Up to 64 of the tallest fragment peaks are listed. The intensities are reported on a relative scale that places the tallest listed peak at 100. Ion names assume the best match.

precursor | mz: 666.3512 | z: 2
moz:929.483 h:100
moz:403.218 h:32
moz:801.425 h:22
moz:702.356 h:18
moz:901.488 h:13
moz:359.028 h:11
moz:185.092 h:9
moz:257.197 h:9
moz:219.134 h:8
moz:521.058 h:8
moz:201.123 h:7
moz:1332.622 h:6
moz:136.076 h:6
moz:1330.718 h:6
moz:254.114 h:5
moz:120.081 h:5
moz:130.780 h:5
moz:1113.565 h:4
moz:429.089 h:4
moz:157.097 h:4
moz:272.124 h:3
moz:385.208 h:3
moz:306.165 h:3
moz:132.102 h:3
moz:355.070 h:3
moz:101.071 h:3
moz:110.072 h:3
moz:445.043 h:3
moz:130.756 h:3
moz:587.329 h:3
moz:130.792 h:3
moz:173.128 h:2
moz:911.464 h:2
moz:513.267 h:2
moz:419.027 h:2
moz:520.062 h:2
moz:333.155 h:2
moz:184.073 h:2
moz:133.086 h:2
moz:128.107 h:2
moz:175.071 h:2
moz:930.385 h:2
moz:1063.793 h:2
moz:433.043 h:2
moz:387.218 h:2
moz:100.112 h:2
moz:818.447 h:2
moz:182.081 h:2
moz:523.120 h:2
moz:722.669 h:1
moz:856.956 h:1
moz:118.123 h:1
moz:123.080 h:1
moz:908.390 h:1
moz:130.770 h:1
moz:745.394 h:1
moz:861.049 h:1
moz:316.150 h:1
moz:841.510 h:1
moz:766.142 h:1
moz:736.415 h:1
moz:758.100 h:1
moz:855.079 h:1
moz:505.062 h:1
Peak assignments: 132.102 is y1 +L, 219.134 is y2 +S, 306.165 is y3 +S, 403.218 is y4 +P, 185.092 is b2 +SP, 587.329 is b5 +RFV, 702.356 is b6 +D, 801.425 is b7 +V, 929.483 is b8 +Q, 1113.565 is b10 +PS, 201.123 is y2-H2O, 385.208 is y4-H2O, 513.267 is y5-H2O, 157.097 is a2, 901.488 is a8, 175.071 is internal-SS, 254.114 is internal-PSS-H2O, 272.124 is internal-PSS, 101.071 is imm Q, 120.081 is imm F
Assignment: SPRFVDVQPSSL (very strong)
Mods: none
Molecular formula: C59H94N16O19
Calculated mass: 1330.6881 Da
Mass error: -0.2 ppm
Bond coverage: 8 of 11
Measured neutral mass: 1330.688 Da

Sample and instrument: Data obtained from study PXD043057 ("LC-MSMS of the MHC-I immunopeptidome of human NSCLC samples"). The sample material stems from Homo sapiens. Experimental condition: material: lung tumor tissue; clinical group: non-small cell lung carcinoma; extract: MHC class I immunoprecipitation (W6/32), eluted peptides. The analysis was done without digesting the sample with a protease. Recorded on orbitrap.